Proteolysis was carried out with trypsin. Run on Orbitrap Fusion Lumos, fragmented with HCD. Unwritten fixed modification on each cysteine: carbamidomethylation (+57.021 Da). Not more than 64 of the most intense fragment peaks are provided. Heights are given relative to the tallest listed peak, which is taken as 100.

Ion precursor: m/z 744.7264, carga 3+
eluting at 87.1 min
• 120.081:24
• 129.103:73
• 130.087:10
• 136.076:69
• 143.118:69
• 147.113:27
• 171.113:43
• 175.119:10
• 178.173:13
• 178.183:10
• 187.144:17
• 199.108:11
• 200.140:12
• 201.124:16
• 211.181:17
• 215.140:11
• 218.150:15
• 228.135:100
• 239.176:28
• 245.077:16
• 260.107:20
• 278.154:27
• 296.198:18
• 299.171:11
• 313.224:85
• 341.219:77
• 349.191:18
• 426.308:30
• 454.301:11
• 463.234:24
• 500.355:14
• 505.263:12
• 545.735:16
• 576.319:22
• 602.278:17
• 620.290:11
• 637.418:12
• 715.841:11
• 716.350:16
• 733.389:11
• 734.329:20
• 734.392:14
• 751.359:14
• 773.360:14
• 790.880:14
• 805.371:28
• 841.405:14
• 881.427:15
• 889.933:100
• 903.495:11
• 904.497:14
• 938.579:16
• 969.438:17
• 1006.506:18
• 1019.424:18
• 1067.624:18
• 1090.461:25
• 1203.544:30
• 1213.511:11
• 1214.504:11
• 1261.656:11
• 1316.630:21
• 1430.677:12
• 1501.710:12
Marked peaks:
* 147.11 = y1
* 278.15 = y2
* 349.19 = y3
* 463.23 = y4
* 576.32 = y5
* 1006.51 = y9
* 790.88 = y15^2
* 841.41 = y16^2
* 889.93 = y17^2
* 171.11 = b2
* 228.14 = b3
* 341.22 = b4
* 454.30 = b5
* 129.10 = y1-H2O
* 130.09 = y1-NH3
* 881.43 = y17-NH3^2
* 143.12 = a2
* 200.14 = a3
* 313.22 = a4
* 426.31 = a5
* 299.17 = int(LNA)
Hits:
#1 GIGLIPTVN[Ammonia-loss]SPGHMDAILNAMK	0.65